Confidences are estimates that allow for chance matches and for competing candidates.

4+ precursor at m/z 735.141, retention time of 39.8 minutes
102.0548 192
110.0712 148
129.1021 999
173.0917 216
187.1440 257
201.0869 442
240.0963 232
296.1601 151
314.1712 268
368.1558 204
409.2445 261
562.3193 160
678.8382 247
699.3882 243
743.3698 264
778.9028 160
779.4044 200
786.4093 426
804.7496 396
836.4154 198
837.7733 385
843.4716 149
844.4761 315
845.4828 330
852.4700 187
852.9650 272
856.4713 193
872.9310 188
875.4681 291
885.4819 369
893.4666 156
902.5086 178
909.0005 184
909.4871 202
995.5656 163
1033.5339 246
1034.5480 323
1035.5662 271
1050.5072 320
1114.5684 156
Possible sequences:
  EAILVAIKAEDLDSLNDEIVSHGLSTGK | 90%
Calculated mass: 2936.5342 Da | Cleavages seen: 13 of 27 | Protein: Cell division protein FtsA (Amuc_1101, B2UR42) | Position in protein: 112-139 | Order taken from the database: E1-A2, A6-I7, A9-L12, S14-L15, N16-I19, G23-K28
Ion assignments: 102.0548 a1, 110.0712 imm(H), 129.1021 y1-H2O, 173.0917 a2, 201.0869 b2, 296.1601 b3-H2O, 314.1712 b3, 409.2445 b4-H2O, 562.3193 y6, 678.8382 y13++, 699.3882 y7, 743.3698 y21+++, 778.9028 y15++, 779.4044 y15++ iso1, 786.4093 y8, 804.7496 y23+++, 836.4154 y16++, 837.7733 y24+++, 875.4681 y25+++, 885.4819 y9, 1050.5072 y20++, 1114.5684 y21++

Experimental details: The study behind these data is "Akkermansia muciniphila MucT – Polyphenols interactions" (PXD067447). The sample was sourced from Akkermansia muciniphila ATCC BAA-835. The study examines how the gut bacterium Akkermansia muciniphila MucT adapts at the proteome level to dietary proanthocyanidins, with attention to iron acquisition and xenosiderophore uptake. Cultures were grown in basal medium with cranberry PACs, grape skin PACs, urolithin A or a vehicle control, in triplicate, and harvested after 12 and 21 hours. The sample: strain: MucT (ATCC BAA-835); material: cells; medium: basal medium; treatment: vehicle control; time: 12 h. Proteins were digested with trypsin. MS2 spectra: HCD, acquired on Orbitrap Exploris 480.